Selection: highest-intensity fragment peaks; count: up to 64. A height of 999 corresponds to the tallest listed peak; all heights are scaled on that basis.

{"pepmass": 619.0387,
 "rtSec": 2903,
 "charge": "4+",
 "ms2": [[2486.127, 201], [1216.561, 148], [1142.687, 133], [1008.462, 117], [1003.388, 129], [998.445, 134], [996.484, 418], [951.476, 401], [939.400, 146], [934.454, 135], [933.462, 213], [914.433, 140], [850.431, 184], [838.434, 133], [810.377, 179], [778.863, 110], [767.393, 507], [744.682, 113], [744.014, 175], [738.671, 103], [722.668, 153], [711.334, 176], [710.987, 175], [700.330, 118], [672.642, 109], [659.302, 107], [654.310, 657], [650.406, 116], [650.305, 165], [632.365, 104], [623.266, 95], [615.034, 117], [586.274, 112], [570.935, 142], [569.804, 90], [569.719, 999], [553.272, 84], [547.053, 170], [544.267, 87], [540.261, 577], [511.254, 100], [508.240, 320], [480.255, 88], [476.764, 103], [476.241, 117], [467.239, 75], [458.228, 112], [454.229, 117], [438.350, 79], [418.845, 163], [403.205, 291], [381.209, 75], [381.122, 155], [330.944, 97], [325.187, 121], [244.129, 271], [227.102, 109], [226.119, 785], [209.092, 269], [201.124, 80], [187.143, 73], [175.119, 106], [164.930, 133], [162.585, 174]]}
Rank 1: DKVDLEHQC[+57.0215]GYITM[+15.9949]LNHNNR, very high
Chemical formula: C102H161N33O35S2
Precursor mass error: -0.7 ppm
Explained intensity: 46%
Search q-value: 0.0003
Neutral mass: 2472.126 Da
Assigned peaks:
ion	m/z
y1	175.119
y3	403.205
y4	540.261
y5	654.310
y6	767.393
y7	914.433
y8++	508.240
y16++	1008.462
y16+++	672.642
y17+++	710.987
y18+++	744.014
b2	244.129
b4	458.228
y7-CH4SO	850.431
y8-CH4SO	951.476
y8-NH3	998.445
y8-CH4SO++	476.241
b2-H2O	226.119
b2-NH3	227.102
b3-H2O	325.187
C[+57.0215]GY internal	381.122

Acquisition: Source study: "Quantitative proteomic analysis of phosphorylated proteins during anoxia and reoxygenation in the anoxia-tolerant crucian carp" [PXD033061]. Material from Carassius carassius was analysed. Conditions of this sample: material: brain; extract: phosphopeptides (TiO2 enrichment). Digestion was done with trypsin. Instrument = Q Exactive.